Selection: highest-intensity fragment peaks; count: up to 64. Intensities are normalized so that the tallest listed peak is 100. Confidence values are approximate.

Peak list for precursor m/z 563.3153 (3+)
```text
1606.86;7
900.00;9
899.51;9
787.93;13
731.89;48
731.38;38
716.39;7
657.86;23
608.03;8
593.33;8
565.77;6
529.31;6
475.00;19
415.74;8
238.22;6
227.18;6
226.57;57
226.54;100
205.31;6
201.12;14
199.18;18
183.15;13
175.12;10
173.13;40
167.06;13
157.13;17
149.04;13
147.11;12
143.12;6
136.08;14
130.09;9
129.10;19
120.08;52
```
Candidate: LLFEQQVLMRPSAR, 99%
Modifications: none
Calculated mass: 1686.9239 Da
Neutral mass: 1686.924 Da
Order taken from the database: Q6-V7, L8-A13
What each peak is:
mz,ion
175.12,y1
415.74,y7++
529.31,y9++
593.33,y10++
657.86,y11++
731.38,y12++
787.93,y13++
227.18,b2
199.18,a2
120.08,imm(F)
731.89,y12++ isotope

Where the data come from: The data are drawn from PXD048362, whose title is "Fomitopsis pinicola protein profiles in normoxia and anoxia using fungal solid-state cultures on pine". This one is from Fomitopsis pinicola. Peptides were produced with trypsin as the protease. The instrument in this experiment was Orbitrap Exploris 480.